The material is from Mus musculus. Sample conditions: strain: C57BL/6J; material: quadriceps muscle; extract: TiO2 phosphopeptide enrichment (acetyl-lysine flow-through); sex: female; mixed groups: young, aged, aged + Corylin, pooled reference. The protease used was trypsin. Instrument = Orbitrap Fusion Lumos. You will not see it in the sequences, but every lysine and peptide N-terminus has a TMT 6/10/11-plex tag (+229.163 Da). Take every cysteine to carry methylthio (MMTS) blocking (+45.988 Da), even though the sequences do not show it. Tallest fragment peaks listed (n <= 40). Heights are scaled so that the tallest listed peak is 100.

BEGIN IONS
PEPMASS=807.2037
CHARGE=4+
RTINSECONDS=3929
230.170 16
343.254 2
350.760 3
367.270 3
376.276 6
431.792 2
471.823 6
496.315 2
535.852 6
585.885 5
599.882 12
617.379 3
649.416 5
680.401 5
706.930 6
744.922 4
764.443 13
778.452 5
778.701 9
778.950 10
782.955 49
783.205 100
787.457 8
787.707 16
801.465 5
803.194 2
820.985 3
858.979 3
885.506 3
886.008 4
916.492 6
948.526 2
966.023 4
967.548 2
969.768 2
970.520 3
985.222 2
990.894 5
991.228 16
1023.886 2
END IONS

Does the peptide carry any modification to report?
Yes. To report: phosphorylation on S13.

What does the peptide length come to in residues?
Residue count: 19.

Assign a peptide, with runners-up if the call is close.
1) IKLEQQVDDLEGS(+79.97)LEQEKK [90%]

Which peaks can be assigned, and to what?
376.276 [y1] | 367.270 [y2++] | 431.792 [y3++] | 343.254 [b1] | 350.760 [b2++] | 471.823 [b4++] | 535.852 [b5++] | 599.882 [b6++] | 649.416 [b7++] | 706.930 [b8++] | 764.443 [b9++] | 820.985 [b10++] | 885.506 [b11++] | 948.526 [b13-H3PO4++] | 230.170 [intact tag] | 886.008 [b11++ isotope]

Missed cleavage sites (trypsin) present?
The missed-cleavage count is 2, with no cut after K2 and K18.

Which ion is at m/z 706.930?
What appears at m/z 706.930 is b8++, namely the first 8 residues (IKLEQQVD), charge 2+.

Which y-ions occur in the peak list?
y1, y2 and y3.